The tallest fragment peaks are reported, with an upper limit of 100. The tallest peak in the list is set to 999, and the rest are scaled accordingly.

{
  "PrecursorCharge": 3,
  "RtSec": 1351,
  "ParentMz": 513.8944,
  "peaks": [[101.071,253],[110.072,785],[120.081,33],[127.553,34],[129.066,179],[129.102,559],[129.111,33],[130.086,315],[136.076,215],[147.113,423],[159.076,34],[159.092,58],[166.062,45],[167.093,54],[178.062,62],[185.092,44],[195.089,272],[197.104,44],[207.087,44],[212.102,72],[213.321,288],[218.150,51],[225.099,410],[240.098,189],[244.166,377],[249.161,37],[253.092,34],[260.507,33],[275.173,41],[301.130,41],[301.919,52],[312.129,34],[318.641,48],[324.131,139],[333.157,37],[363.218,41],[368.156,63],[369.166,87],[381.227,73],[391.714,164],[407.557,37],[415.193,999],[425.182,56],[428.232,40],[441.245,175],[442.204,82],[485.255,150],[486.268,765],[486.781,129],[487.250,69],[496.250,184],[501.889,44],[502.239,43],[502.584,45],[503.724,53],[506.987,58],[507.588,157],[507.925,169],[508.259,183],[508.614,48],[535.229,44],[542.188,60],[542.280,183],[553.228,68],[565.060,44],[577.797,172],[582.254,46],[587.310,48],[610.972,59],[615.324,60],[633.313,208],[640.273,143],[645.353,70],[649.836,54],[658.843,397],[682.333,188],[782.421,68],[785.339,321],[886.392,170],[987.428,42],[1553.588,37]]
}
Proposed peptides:
1. GHETQTTCWDHPK	99%
Modified residues: none; Calculated monoisotopic mass: 1538.6572 Da; Share of listed intensity explained: 39%; Bonds covered: 11 of 12; Protein: Dystrophin Dp71b (Dmd, A0A023ZT56); Neutral mass: 1538.661 Da
Matched peaks: 101.07 -> imm Q | 110.07 -> imm H | 129.10 -> y1-H2O | 130.09 -> y1-NH3 | 147.11 -> y1 | 159.09 -> imm W | 167.09 -> a2 | 195.09 -> b2 | 244.17 -> y2 | 318.64 -> b6-H2O++ | 324.13 -> b3 | 333.16 -> y5-NH3++ | 368.16 -> HET internal | 369.17 -> b7-H2O++ | 381.23 -> y3 | 425.18 -> b4 | 496.25 -> y4 | 535.23 -> b5-H2O | 553.23 -> b5 | 682.33 -> y5 | 785.34 -> y6 | 886.39 -> y7 | 987.43 -> y8

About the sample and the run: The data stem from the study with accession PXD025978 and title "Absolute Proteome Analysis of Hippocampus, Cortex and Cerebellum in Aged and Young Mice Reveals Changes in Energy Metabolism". In terms of species, the sample is from Mus musculus. Sample details: strain: C57BL/10J; extract: SDS lysate, MED FASP LysC and trypsin digest. Proteolysis: trypsin. MS2 spectra: HCD, acquired on Q Exactive HF.